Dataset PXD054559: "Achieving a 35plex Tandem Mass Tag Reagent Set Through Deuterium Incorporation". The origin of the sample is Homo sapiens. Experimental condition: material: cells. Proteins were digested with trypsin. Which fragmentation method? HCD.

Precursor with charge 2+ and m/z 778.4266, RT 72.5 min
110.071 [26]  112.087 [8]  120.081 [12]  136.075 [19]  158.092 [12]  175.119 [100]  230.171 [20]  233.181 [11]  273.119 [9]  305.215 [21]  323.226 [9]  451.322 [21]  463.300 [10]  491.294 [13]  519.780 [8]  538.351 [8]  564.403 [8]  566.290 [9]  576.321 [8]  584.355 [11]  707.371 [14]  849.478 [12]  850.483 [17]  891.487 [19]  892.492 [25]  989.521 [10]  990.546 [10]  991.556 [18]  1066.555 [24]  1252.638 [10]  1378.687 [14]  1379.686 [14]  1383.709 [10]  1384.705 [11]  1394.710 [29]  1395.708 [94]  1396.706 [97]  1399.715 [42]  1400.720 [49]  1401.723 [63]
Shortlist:
  (+304.21)-WSEALVLYDR - high
PTMs: a TMTpro tag on the N-terminus
Formula: C66[13C]7H111N15[15N]2O20
Error: +1.3 ppm
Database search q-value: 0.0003
Species: Homo sapiens
Residues the ladder does not order: S2-E3, A4-L5, L7-D9
Ion assignments:
175.119  y1
566.290  y4
849.478  y7
491.294  b1
707.371  b3
891.487  b5
990.546  b6
158.092  y1-NH3
273.119  y2-NH3
463.300  a1
112.087  imm(R-NH3)
136.075  imm(Y)
305.215  intact tag